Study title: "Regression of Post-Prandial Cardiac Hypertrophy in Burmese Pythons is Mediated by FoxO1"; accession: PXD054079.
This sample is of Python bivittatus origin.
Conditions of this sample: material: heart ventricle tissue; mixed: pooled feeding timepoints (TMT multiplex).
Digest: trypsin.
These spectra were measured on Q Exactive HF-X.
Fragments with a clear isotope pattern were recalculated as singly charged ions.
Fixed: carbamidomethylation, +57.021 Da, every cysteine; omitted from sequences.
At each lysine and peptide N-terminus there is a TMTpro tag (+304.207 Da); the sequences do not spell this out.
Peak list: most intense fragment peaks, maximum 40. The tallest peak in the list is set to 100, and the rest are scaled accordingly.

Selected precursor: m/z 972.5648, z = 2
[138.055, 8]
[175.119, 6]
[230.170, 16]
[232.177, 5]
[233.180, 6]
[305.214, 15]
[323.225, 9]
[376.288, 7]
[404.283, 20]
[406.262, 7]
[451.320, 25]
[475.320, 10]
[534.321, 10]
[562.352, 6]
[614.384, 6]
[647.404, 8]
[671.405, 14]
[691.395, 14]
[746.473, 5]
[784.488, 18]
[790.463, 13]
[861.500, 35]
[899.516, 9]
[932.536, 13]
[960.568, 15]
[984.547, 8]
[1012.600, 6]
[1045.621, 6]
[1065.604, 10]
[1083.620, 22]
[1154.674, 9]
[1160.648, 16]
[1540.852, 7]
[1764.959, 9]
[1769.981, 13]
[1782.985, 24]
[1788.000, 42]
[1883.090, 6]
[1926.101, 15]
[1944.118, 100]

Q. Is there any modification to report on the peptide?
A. Yes, the peptide is modified: deamidation on Q4.

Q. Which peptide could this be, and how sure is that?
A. VASQ[+0.9840]VAALDLGYK
Match confidence: 99%
Other contenders: none close

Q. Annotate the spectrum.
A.
305.214	whole tag
376.288	a1
404.283	b1
451.320	y1
475.320	b2
562.352	b3
614.384	y2
671.405	y3
691.395	b4
784.488	y4
790.463	b5
861.500	b6
899.516	y5
932.536	b7
1012.600	y6
1045.621	b8
1154.674	y8
1160.648	b9
1540.852	y12
1944.118	p

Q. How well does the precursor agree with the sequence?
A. The calculated m/z comes out at 972.5685, for an error of -3.8 ppm.